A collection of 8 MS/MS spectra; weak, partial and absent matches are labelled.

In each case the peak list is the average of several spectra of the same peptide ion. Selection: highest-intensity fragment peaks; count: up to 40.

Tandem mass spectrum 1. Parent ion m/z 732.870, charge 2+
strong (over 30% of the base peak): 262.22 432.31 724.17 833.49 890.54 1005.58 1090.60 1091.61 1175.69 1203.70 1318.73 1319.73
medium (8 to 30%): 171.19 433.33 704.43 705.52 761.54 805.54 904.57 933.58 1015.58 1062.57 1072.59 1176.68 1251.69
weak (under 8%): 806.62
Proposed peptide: GRFVDEEVTGLDK
Estimated confidence: 99%
Elemental formula: C63H101N17O23; Bonds covered: 9 of 12
Annotation: 262.22 (y2+) | 432.31 (y4+) | 433.33 (y4+ isotope) | 704.43 (b6+) | 705.52 (b6+ isotope) | 724.17 (parent-H2O++) | 761.54 (y7+) | 805.54 (a7+) | 833.49 (b7+) | 890.54 (y8+) | 904.57 (a8+) | 1005.58 (y9+) | 1015.58 (b9-H2O+) | 1062.57 (a10+) | 1072.59 (b10-H2O+) | 1090.60 (b10+) | 1091.61 (b10+ isotope) | 1203.70 (b11+) | 1251.69 (y11+) | 1318.73 (b12+) | 1319.73 (b12+ isotope)

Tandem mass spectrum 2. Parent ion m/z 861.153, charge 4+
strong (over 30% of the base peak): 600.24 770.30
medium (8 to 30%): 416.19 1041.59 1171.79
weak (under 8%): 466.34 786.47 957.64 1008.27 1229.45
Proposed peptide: GEPSIVNNGEHSHAEAGPQTSLENSEGLPSPSGR
Estimated confidence: 60%
Annotation: 416.19 (y4+) | 466.34 (b5-H2O+) | 600.24 (y6+) | 770.30 (y8+) | 1041.59 (b21-H2O++) | 1171.79 (b23++) | 1229.45 (y12+)

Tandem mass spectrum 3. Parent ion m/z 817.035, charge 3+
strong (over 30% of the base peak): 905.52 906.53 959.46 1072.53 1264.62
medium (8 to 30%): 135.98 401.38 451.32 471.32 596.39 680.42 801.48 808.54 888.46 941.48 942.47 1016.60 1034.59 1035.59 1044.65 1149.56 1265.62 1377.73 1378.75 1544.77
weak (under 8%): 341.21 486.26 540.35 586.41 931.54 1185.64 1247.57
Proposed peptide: HDDTQFGSALLDDEPQNDIYR
Estimated confidence: 99%
Elemental formula: C104H153N29O40; Bonds covered: 11 of 20
Annotation: 135.98 (Y immonium) | 401.38 (b7++) | 451.32 (y3+) | 471.32 (b9-H2O++) | 680.42 (y5+) | 801.48 (b7+) | 808.54 (y6+) | 888.46 (b8+) | 905.52 (y7+) | 906.53 (y7+ isotope) | 931.54 (a9+) | 941.48 (b9-H2O+) | 959.46 (b9+) | 1016.60 (y8-H2O+) | 1034.59 (y8+) | 1035.59 (y8+ isotope) | 1072.53 (b10+) | 1149.56 (y9+) | 1185.64 (b11+) | 1247.57 (y10-NH3+) | 1264.62 (y10+) | 1265.62 (y10+ isotope) | 1377.73 (y11+) | 1378.75 (y11+ isotope) | 1544.77 (b14+)

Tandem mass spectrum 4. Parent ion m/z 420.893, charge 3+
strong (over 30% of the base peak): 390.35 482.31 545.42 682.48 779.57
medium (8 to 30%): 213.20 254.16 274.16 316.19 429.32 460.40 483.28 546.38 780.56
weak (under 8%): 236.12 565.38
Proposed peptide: HIC(+57.02)APHVISAR
Estimated confidence: 90%
Elemental formula: C54H89N19O14S; Bonds covered: 3 of 10
Annotation: 316.19 (y3-NH3+) | 390.35 (y7++) | 429.32 (y4-NH3+) | 482.31 (b4+) | 483.28 (b4+ isotope) | 545.42 (y5+) | 546.38 (y5+ isotope) | 682.48 (y6+) | 779.57 (y7+) | 780.56 (y7+ isotope)

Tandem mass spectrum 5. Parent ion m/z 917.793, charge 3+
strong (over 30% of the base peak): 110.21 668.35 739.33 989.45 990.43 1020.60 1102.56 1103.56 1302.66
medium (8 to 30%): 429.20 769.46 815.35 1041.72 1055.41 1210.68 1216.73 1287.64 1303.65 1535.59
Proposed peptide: FVLSAGHGC(+57.02)MLQ(+0.98)YALLHLAGYDSVK
Estimated confidence: 90%
Elemental formula: C125H191N31O35S2; Bonds covered: 5 of 24; From protein: Transketolase, chloroplastic (Q7SIC9)
Annotation: 110.21 (H immonium) | 429.20 (b4-H2O+) | 668.35 (y6+) | 739.33 (y7+) | 989.45 (y9+) | 990.43 (y9+ isotope) | 1020.60 (y18++) | 1102.56 (y10+) | 1103.56 (y10+ isotope) | 1302.66 (y24++ or b12+)

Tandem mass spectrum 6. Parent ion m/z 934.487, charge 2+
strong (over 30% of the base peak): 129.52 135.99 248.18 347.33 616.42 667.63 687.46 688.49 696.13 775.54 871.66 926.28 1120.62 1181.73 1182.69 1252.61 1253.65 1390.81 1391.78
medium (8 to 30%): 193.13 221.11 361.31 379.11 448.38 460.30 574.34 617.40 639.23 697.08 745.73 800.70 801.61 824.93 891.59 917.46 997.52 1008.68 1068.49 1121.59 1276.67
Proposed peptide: GYGTVGGPNGHAIAPATVTK
Estimated confidence: 99%
Elemental formula: C82H130N24O26; Bonds covered: 13 of 19
Annotation: 135.99 (Y immonium) | 193.13 (a2+) | 221.11 (b2+) | 248.18 (y2+) | 347.33 (y3+) | 361.31 (b4-H2O+) | 379.11 (b4+) | 448.38 (y4+) | 460.30 (b5-H2O+) | 574.34 (b7-H2O+) | 616.42 (y6+) | 617.40 (y6+ isotope) | 639.23 (y13++) | 667.63 (y14++) | 687.46 (y7+) | 688.49 (y7+ isotope) | 696.13 (y15++) | 745.73 (y16++) | 800.70 (y8+) | 824.93 (y18++) | 871.66 (y9+) | 997.52 (b11+) | 1008.68 (y10+) | 1068.49 (b12+) | 1181.73 (b13+) | 1182.69 (b13+ isotope) | 1252.61 (b14+) | 1253.65 (b14+ isotope) | 1276.67 (y13+) | 1390.81 (y15+) | 1391.78 (y15+ isotope)

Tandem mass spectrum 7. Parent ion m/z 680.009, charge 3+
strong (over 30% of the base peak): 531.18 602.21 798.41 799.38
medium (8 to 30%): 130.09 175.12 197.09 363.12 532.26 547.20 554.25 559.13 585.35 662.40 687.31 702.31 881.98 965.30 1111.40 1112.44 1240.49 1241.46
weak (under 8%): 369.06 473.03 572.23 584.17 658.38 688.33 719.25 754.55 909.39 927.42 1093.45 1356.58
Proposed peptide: FKDYKPSSSAEPVAPAESK
Estimated confidence: 90%
Elemental formula: C91H140N22O31; Bonds covered: 8 of 18
Annotation: 363.12 (y3+) | 531.18 (y5+) | 532.26 (y5+ isotope) | 547.20 (b10-H2O++) | 554.25 (b4+) | 584.17 (y6-H2O+) | 602.21 (y6+) | 719.25 (b13++) | 754.55 (b14++) | 798.41 (y8+) | 799.38 (y8+ isotope) | 881.98 (y17++) | 909.39 (y9-H2O+) | 927.42 (y9+) | 1093.45 (b10-H2O+) | 1111.40 (b10+) | 1112.44 (b10+ isotope) | 1240.49 (b11+) | 1241.46 (b11+ isotope) | 1356.58 (y14+)

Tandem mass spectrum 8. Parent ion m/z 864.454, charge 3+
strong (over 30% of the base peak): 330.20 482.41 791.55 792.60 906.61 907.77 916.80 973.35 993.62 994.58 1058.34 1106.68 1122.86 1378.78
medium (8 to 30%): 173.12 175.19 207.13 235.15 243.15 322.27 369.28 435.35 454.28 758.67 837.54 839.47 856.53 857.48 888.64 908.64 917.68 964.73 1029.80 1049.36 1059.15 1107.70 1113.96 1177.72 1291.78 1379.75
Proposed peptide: FSIEGLLGTSAHSNALSN(+0.98)GSLVIFR
Estimated confidence: 99%
Elemental formula: C115H183N31O37; Bonds covered: 16 of 24
Annotation: 175.19 (y1+) | 207.13 (a2+) | 235.15 (b2+) | 322.27 (y2+) | 330.20 (b3-H2O+) | 435.35 (y3+) | 758.67 (y14++) | 791.55 (y7+) | 792.60 (y7+ isotope) | 837.54 (y16++) | 906.61 (y8+) | 916.80 (y18++) | 973.35 (y19++ or b20++) | 993.62 (y9+) | 994.58 (y9+ isotope) | 1029.80 (y20++ or b21++) | 1049.36 (y21-H2O++) | 1058.34 (y21++) | 1106.68 (y10+) | 1107.70 (y10+ isotope) | 1122.86 (y22++) | 1177.72 (y11+) | 1291.78 (y12+) | 1378.78 (y13+) | 1379.75 (y13+ isotope)

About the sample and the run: Material from Zea mays was analysed. Ions fragmented via HCD. Fragment m/z values are accurate only to about 0.5.